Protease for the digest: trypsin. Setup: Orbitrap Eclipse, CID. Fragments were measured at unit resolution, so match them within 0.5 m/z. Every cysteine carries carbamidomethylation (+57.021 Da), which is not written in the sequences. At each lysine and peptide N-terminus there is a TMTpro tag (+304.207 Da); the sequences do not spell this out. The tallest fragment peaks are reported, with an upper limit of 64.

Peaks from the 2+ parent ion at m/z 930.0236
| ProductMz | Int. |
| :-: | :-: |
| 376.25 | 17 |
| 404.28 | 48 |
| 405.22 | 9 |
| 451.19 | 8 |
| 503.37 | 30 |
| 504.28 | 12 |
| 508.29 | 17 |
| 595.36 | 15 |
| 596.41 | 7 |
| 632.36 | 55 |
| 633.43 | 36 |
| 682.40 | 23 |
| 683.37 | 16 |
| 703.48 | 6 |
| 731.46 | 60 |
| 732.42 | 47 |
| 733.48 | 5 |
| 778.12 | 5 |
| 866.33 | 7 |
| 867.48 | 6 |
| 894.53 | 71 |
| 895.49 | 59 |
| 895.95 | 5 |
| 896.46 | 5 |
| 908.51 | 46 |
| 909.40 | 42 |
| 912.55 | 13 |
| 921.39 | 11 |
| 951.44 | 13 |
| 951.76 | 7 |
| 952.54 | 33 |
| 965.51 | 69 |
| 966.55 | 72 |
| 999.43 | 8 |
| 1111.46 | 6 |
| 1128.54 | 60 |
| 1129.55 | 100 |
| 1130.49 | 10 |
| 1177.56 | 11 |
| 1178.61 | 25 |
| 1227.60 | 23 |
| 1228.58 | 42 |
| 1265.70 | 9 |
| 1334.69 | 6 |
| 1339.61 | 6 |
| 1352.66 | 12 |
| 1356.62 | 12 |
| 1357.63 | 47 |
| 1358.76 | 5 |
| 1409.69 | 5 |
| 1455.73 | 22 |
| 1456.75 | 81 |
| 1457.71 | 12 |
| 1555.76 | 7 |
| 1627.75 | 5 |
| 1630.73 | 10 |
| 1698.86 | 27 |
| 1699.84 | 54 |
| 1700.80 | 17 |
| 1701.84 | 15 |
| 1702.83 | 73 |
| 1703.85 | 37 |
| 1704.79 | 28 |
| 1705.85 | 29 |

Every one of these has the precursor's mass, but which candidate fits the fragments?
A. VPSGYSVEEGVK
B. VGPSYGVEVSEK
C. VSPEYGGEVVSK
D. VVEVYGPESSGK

Final answer: D, VVEVYGPESSGK. b and y ions that find a matching peak: 5 for A, 4 for B, 3 for C and 17 for D.

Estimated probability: 99%
Fragment matches: a1 376.25; b1 404.28; b1 13C 405.22; y1 451.19; b2 503.37; b2 13C 504.28; y2 508.29; y3 595.36; y3 13C 596.41; b3 632.36; y4 682.40; a4 703.48; b4 731.46; b5 894.53; y6 908.51; b6 951.44; y7 965.51; y8-NH3 1111.46; y8 1128.54; b8 1177.56; y9 1227.60; b10-NH3 1334.69; y10-NH3 1339.61; y10 1356.62; y11 1455.73